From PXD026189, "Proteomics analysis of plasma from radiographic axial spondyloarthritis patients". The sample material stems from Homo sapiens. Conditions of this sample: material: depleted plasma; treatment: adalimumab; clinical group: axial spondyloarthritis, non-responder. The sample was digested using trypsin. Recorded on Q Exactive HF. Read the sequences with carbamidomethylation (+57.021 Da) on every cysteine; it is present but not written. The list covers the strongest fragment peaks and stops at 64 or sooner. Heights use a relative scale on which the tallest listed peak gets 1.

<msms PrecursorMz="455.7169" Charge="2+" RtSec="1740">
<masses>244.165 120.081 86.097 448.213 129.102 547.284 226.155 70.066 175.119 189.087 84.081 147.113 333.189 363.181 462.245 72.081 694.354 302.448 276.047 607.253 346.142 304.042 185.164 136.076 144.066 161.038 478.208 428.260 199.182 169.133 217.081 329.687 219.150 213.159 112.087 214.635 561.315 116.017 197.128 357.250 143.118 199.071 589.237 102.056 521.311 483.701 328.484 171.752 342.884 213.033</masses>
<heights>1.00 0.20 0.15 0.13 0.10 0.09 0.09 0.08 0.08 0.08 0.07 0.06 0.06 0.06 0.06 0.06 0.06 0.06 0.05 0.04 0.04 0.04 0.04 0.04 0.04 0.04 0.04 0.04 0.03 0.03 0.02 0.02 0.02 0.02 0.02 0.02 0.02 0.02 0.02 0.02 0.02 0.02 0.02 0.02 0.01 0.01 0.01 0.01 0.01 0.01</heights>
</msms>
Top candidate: DTFVN[Deamidated]ASR (99%)
Elemental formula: C38H59N11O15; Monoisotopic mass: 909.4192 Da; Precursor error: +0.0 ppm; Explained intensity: 26%; Bond coverage: 5 of 7; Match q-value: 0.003; From protein: Plasma protease C1 inhibitor (SERPING1, P05155); Residues whose order the peaks leave open: D1-T2, A6-S7
Peaks accounted for:
- V immonium, 72.08
- R-NH3 immonium, 112.09
- F immonium, 120.08
- y1, 175.12
- a2, 189.09
- b2-H2O, 199.07
- b2, 217.08
- y3, 333.19
- b3-H2O, 346.14
- y4, 448.21
- y5, 547.28
- y6, 694.35